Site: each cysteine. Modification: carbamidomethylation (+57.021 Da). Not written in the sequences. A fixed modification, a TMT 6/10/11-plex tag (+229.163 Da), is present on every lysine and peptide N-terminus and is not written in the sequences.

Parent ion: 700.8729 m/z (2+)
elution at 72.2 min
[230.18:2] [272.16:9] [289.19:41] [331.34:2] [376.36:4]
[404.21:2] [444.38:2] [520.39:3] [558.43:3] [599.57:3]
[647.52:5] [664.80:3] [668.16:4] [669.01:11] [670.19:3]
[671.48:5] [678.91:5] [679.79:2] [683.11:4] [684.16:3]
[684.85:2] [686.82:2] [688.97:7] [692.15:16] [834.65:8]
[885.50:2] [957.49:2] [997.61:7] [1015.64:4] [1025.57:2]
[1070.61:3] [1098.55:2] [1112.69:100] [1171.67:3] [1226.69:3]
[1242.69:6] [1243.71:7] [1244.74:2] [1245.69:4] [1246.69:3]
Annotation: y2 289.19 | y3 404.21 | y7 957.49 | y8 1070.61 | b1 331.34 | b2 444.38 | b3 558.43 | b4 671.48 | b5 834.65 | b6 997.61 | b7 1112.69 | b8 1226.69 | y2-NH3 272.16 | prec-H2O++ 692.15
Matches:
  TINLYYN(deam)NR (very strong, 99%)
PTMs: deamidation on N7
Formula: C60[13C]4H98N15[15N]O19
Precursor mass error: +1.0 ppm
Explained intensity: 67%
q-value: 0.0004
Protein's organism: Homo sapiens
Stretches of unproven order: none

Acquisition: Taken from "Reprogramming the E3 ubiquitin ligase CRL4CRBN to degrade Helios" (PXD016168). Source organism: Homo sapiens. Recorded for this sample: run type: fraction series; strain: Jurkat; material: cells; health: T-cell acute lymphoblastic leukemia cell line; time: 4 hours; tmt channels: vehicle (DMSO) x3, ALV1 1 µM, ALV2 1 µM; fraction: 22. Digestion: trypsin. MS2 spectra: CID, acquired on Orbitrap Fusion Lumos. Low-resolution MS/MS; allow 0.5 m/z on fragment masses.